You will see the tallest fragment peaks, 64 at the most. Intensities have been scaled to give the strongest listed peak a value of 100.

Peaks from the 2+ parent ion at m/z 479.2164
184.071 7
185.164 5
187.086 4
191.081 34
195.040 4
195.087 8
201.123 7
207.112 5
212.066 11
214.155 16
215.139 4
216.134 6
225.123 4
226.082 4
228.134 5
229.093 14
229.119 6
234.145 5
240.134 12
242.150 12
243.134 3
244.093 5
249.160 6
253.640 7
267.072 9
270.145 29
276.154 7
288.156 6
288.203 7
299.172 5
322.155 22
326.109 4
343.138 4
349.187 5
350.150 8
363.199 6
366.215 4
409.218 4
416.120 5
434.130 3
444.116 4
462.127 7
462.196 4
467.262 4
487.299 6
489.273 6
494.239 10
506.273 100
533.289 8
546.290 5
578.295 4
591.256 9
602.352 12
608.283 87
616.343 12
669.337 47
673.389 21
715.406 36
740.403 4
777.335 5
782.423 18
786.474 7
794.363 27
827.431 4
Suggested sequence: YWNMSTR (0.99)
Chemical formula: C42H60N12O12S
Theoretical neutral mass: 956.4174 Da
Share of listed intensity explained: 23%
Organism: Saccharomyces cerevisiae
Order not fixed by the main ion series: S5-R7
Assigned peaks: 322.155 a2 | 350.150 b2 | 363.199 y3 | 494.239 y4 | 591.256 y5-NH3 | 608.283 y5 | 777.335 y6-NH3 | 794.363 y6

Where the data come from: The sample is from Saccharomyces cerevisiae. The study asks whether structural motifs in yeast nucleoporins drive co-translational assembly of nuclear pore subcomplexes. Quantitative mass spectrometry of StrepII-tagged Nsp1 pull-downs compared complex composition between Nup57 wild-type and Nup57 mutant strains (alpha-beta domain deletion and CCS1 chimeras with Nup82). The sample: material: affinity pull-down eluate. The digestion used trypsin. The experiment used Orbitrap Fusion Lumos as its mass spectrometer. Fragments with a clear isotope pattern were recalculated as singly charged ions.